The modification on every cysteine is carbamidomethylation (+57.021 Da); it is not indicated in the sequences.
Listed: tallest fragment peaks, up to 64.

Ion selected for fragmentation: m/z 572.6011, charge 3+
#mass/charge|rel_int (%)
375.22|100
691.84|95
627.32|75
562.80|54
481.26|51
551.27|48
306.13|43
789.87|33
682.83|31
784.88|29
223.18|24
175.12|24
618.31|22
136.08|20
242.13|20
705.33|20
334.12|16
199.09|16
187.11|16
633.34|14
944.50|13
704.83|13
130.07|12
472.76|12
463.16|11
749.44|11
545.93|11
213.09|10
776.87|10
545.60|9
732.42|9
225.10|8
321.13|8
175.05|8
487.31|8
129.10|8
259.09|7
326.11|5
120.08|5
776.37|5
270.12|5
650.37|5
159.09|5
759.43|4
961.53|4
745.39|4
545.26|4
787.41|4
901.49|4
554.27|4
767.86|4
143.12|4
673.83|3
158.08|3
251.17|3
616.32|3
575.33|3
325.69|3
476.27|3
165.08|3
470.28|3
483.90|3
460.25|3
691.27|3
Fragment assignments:
m/z 175.12: y1
m/z 487.31: y4
m/z 650.37: y5
m/z 325.69: y5++
m/z 749.44: y6
m/z 375.22: y6++
m/z 961.53: y8
m/z 481.26: y8++
m/z 562.80: y9++
m/z 627.32: y10++
m/z 691.84: y11++
m/z 784.88: y12++
m/z 334.12: b2
m/z 463.16: b3
m/z 470.28: y4-NH3
m/z 633.34: y5-NH3
m/z 732.42: y6-NH3
m/z 944.50: y8-NH3
m/z 472.76: y8-NH3++
m/z 618.31: y10-H2O++
m/z 682.83: y11-H2O++
m/z 776.37: y12-NH3++
m/z 270.12: b2-CH4SO
m/z 691.27: b5-CH4SO
m/z 306.13: a2
m/z 551.27: parent-CH4SO+++
m/z 213.09: internal PD
m/z 259.09: internal EE
m/z 136.08: immonium Y
m/z 159.09: immonium W
Candidates:
1. M[Oxidation]WEEYPDVYGVRR - very high
Mass error: +2.4 ppm
Intensity explained: 72%
Cleavages seen: 9 of 12
Source protein: Chromodomain-helicase-DNA-binding protein 2 (CHD2, O14647)
Residues: 99-111
Species: Homo sapiens
Precursor neutral mass: 1714.781 Da
Stretches of unproven order: P6-D7, G10-R12

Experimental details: The sample comes from Homo sapiens. Protease: trypsin. Precursors were fragmented using HCD.